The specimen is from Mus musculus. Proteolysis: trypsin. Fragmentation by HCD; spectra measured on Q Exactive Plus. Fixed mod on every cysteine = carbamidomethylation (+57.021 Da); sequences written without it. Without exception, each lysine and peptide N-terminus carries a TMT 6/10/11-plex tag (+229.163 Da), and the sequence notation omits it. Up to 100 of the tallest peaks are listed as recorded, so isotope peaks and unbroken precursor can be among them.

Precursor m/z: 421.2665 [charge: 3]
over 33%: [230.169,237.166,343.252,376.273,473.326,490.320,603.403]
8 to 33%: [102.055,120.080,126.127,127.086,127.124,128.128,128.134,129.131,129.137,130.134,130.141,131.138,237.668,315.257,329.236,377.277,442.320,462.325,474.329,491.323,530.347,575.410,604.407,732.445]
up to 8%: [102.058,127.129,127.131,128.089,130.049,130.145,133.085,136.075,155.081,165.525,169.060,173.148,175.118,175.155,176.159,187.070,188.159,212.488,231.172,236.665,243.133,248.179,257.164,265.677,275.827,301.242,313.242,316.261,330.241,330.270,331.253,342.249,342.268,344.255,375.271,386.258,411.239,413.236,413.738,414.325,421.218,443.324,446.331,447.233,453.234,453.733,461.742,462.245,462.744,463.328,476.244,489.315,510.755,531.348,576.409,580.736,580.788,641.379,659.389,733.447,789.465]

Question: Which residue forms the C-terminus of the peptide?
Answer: K = lysine.

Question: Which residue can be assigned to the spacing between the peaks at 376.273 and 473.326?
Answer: Gap of 97.053 observed, consistent with residue mass 97.053 for proline (P).

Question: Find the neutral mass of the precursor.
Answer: From (m/z − 1.00728) × 3 we get 1260.778 Da.

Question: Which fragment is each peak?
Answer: y1 +K (376.273) | y2 +P (473.326) | y2^2+ (237.166) | y3 +G (530.347) | y3^2+ (265.677) | y4 +Q[+0.9840] (659.389) | b1 +L (343.252) | b2 +F (490.320) | b3 +L (603.403) | b4 +Q[+0.9840] (732.445) | b5 +G (789.465) | y3-NH3^2+ (257.164) | y4-H2O (641.379) | a1 (315.257) | a2 (462.325) | a3 (575.410) | int. GP-CO (127.086) | int. GP (155.081) | int. Q[+0.9840]G (187.070) | int. LQ[+0.9840] (243.133) | imm. F (120.080) | tag ion (230.169) | reporter (126.127) | reporter (127.124) | reporter (127.129) | reporter (127.131) | reporter (128.128) | reporter (128.134) | reporter (129.131) | reporter (129.137) | reporter (130.134) | reporter (130.141) | reporter (130.145) | reporter (131.138) | tag ion isotope (231.172) | y2^2+ isotope (237.668) | a1 isotope (316.261) | b1 isotope (344.255) | y1 isotope (377.277) | a2 isotope (463.328) | y2 isotope (474.329) | b2 isotope (491.323) | y3 isotope (531.348) | a3 isotope (576.409) | b3 isotope (604.407) | b4 isotope (733.447)

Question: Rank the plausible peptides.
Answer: LFLQ[+0.9840]GPK (confidence 99%)